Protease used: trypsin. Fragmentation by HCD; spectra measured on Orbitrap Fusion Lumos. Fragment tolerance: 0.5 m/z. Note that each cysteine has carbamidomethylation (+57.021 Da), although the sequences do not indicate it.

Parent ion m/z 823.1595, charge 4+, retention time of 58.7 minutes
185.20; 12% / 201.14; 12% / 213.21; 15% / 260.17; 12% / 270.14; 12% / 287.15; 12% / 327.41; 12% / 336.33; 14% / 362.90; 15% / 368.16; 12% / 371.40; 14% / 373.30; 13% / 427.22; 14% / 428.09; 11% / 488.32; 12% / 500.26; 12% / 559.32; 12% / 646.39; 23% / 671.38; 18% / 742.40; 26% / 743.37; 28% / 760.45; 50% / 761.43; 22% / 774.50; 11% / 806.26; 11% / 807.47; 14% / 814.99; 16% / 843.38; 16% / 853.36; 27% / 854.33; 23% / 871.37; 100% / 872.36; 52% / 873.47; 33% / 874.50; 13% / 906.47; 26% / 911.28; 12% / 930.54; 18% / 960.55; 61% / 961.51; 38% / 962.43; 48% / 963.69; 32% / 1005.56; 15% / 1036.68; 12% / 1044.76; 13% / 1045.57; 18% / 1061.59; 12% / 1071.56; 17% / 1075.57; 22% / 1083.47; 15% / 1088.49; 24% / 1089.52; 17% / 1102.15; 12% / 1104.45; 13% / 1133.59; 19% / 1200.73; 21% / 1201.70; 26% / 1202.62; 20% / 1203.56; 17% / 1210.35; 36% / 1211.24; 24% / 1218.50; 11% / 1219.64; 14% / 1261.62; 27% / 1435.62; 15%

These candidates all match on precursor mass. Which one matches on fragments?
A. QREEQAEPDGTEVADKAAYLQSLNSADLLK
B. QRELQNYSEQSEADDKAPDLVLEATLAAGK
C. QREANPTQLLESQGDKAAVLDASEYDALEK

Candidate A. Matches (b and y ions) = 26 for A, 10 for B and 4 for C.

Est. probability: 99%
Annotation:
260.17	y2
336.33	b5^2
373.30	y3
488.32	y4
559.32	y5
646.39	y6
671.38	b5
742.40	b6
743.37	y7-17
760.45	y7
761.43	y7 13C
843.38	a7
853.36	b7-18
871.37	b7
872.36	b7 13C
873.47	y8
874.50	y8 13C
911.28	y17^2 or b25^3
960.55	y9
961.51	y9 13C
963.69	b18^2
1071.56	y10-17
1075.57	y20^2
1083.47	b9
1088.49	y10
1089.52	y10 13C
1201.70	y11
1202.62	y11 13C
1210.35	y23^2